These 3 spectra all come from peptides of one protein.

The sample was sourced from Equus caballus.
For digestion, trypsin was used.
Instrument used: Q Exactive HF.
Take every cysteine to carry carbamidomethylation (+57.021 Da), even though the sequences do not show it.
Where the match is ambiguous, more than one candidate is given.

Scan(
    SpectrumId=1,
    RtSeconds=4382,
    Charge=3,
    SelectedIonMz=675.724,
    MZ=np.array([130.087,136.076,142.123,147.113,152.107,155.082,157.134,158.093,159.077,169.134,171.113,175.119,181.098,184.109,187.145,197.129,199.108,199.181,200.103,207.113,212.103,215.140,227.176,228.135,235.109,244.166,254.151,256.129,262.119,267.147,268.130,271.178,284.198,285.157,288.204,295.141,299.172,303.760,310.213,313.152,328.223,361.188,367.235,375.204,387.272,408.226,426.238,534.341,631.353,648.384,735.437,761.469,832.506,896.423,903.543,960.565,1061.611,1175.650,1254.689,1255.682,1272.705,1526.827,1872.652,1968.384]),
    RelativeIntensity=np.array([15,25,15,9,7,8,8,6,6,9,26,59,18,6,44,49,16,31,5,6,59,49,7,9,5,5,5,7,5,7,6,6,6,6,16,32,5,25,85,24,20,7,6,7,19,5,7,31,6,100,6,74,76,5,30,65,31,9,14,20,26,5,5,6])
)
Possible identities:
  LTLLGGPTPNTGAALNFVLR (very strong, 99%)
Ions assigned: {"internal GP": 155.082, "y_1-NH3": 158.093, "internal TG": 159.077, "internal LG": 171.113, "y_1": 175.119, "internal PT-H2O": 181.098, "internal PN-CO": 184.109, "a_2": 187.145, "b_2-H2O": 197.129, "internal PT": 199.108, "internal LL-CO": 199.181, "internal GAA": 200.103, "internal PN": 212.103, "b_2": 215.140, "internal LL": 227.176, "internal LN": 228.135, "internal GPT": 256.129, "internal NF": 262.119, "y_2-NH3": 271.178, "internal LLG": 284.198, "y_2": 288.204, "internal TPN-H2O": 295.141, "internal ALN": 299.172, "b_3-H2O": 310.213, "internal TPN": 313.152, "b_3": 328.223, "internal NFV": 361.188, "internal LNF": 375.204, "y_3": 387.272, "y_4": 534.341, "y_5-NH3": 631.353, "y_5": 648.384, "b_8-H2O": 735.437, "y_6": 761.469, "y_7": 832.506, "y_8": 903.543, "y_9": 960.565, "y_10": 1061.611, "y_11": 1175.650, "y_12-H2O": 1254.689, "y_12-NH3": 1255.682, "y_12": 1272.705}

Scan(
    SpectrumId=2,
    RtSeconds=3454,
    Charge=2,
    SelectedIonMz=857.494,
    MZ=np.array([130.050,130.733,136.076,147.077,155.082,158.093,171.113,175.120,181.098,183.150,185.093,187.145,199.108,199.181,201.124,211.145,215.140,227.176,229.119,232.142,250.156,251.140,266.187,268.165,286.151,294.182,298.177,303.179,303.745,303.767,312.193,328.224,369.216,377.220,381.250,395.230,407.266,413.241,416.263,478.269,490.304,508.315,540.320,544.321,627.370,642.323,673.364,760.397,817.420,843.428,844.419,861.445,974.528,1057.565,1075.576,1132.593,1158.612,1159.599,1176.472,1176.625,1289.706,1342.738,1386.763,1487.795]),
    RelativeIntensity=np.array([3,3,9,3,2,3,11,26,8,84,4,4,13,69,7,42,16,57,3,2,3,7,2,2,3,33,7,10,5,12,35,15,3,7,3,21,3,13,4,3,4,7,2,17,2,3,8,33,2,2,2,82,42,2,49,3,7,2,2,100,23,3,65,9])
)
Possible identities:
  LLTPITTLTSEQIQR (very strong, 99%)
Ions assigned: {"y_1-NH3": 158.093, "internal TP-CO": 171.113, "y_1": 175.120, "internal TP-H2O": 181.098, "internal PI-CO": 183.150, "internal LT-CO": 187.145, "internal TP": 199.108, "a_2": 199.181, "internal PI": 211.145, "internal LT": 215.140, "b_2": 227.176, "y_2-NH3": 286.151, "internal LTP-H2O": 294.182, "y_2": 303.179, "internal LTP": 312.193, "b_3": 328.224, "b_4-H2O": 407.266, "internal TPIT": 413.241, "y_3": 416.263, "y_4": 544.321, "internal PITTLT": 627.370, "y_5": 673.364, "y_6": 760.397, "y_7-H2O": 843.428, "y_7-NH3": 844.419, "y_7": 861.445, "y_8": 974.528, "y_9-H2O": 1057.565, "y_9": 1075.576, "y_10-H2O": 1158.612, "y_10-NH3": 1159.599, "y_10": 1176.625, "y_11": 1289.706, "y_12": 1386.763}

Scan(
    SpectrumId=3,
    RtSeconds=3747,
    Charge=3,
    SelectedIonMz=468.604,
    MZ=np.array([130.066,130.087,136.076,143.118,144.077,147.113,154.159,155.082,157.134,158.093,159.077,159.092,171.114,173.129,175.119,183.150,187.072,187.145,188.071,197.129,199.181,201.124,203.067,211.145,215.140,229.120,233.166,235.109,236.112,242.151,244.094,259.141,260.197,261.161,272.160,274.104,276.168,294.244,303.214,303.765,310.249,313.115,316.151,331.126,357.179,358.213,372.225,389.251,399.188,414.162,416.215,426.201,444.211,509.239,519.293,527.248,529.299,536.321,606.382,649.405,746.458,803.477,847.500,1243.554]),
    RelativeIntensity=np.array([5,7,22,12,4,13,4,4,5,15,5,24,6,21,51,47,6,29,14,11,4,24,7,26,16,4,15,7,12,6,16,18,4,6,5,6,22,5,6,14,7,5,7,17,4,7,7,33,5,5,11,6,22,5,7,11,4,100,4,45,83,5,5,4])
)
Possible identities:
  LSDAGITPLFLTR (very strong, 99%)
Ions assigned: {"internal GI-CO": 143.118, "y_1-NH3": 158.093, "internal DA-CO": 159.077, "internal GI": 171.114, "a_2": 173.129, "y_1": 175.119, "internal PL-CO": 183.150, "internal DA": 187.072, "internal IT-CO": 187.145, "internal IT-H2O": 197.129, "b_2": 201.124, "internal SD": 203.067, "internal PL": 211.145, "internal IT": 215.140, "internal LF-CO": 233.166, "internal AGI": 242.151, "internal DAG": 244.094, "y_2-NH3": 259.141, "internal LF": 261.161, "internal GIT": 272.160, "internal SDA": 274.104, "y_2": 276.168, "b_3": 316.151, "internal SDAG": 331.126, "internal DAGI": 357.179, "internal PLF": 358.213, "y_3-NH3": 372.225, "y_3": 389.251, "a_5": 416.215, "b_5-H2O": 426.201, "b_5": 444.211, "y_4-NH3": 519.293, "y_4": 536.321, "y_5": 649.405, "y_6": 746.458, "y_7": 847.500}

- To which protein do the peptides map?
  Collagen alpha-3(VI) chain (COL6A3, A0A5F5PTP6).